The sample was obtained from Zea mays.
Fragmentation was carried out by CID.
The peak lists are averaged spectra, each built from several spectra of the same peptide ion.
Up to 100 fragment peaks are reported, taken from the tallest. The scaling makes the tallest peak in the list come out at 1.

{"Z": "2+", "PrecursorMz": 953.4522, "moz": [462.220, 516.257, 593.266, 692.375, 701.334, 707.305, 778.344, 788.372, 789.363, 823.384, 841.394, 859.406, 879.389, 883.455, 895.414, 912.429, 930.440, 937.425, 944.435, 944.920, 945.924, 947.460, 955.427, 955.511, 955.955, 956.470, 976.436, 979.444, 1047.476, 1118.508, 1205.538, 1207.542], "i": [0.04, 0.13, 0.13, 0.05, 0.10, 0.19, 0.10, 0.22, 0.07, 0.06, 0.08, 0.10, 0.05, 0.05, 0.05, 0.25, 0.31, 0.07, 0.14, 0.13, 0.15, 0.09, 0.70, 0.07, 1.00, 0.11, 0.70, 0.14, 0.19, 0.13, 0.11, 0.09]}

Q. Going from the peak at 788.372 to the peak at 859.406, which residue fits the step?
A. The separation is 71.034, consistent with alanine (A) at residue mass 71.037.

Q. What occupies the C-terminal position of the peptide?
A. Arginine [R].

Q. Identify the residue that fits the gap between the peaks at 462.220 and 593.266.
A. Observed 131.046, residue mass 131.040, matched to methionine (M).

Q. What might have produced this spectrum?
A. ISTVDGQSAAPTANMADTR
Estimated probability: 99%
Lower-ranked matches: nothing close

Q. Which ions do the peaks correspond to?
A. 462.220 (y4), 593.266 (y5), 707.305 (y6), 778.344 (y7), 879.389 (y8), 976.436 (y9), 1047.476 (y10), 1118.508 (y11), 1205.538 (y12), 516.257 (b5), 701.334 (b7), 788.372 (b8), 859.406 (b9), 930.440 (b10), 841.394 (b9-H2O), 912.429 (b10-H2O), 944.435 (parent-H2O 2+), 944.920 (parent-NH3 2+), 789.363 (b8 isotope)